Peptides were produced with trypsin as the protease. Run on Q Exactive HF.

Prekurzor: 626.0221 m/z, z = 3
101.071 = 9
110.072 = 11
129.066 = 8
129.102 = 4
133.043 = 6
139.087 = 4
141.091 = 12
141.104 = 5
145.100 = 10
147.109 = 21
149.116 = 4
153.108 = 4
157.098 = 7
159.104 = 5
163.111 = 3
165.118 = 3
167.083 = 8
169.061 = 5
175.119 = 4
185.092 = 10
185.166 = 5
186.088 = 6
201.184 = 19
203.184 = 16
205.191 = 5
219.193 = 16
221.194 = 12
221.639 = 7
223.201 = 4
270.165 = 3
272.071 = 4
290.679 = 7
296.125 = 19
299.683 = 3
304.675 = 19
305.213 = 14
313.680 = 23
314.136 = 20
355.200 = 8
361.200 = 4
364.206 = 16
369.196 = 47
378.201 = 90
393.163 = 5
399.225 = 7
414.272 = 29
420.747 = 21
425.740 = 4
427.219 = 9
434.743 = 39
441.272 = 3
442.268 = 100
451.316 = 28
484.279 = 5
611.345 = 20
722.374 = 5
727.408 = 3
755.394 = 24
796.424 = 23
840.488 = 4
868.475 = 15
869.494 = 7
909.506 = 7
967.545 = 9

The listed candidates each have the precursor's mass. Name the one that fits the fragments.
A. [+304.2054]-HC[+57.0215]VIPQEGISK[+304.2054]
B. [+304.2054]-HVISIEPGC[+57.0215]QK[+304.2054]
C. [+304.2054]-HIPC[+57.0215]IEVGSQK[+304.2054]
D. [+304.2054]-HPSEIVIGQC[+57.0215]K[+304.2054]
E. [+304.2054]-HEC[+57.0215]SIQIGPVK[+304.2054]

D, i.e. [+304.2054]-HPSEIVIGQC[+57.0215]K[+304.2054].

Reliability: confident
Ion assignments:
mz,ion
442.268,b1
378.201,b4(2+)
369.196,b4-H2O(2+)
434.743,b5(2+)
414.272,a1
451.316,y1
755.394,b4
313.680,b3(2+)
796.424,y4
611.345,y2
304.675,b3-H2O(2+)
868.475,b5
305.213,intact tag
110.072,immonium H
185.092,internal-PS
427.219,internal-PSEI
101.071,immonium Q
967.545,b6
909.506,y5
157.098,internal-PS-CO
221.639,b1(2+)
133.043,immonium C(cam)
186.088,internal-GQ
484.279,b6(2+)
722.374,y3-NH3
425.740,b5-H2O(2+)
840.488,a5
270.165,b2(2+)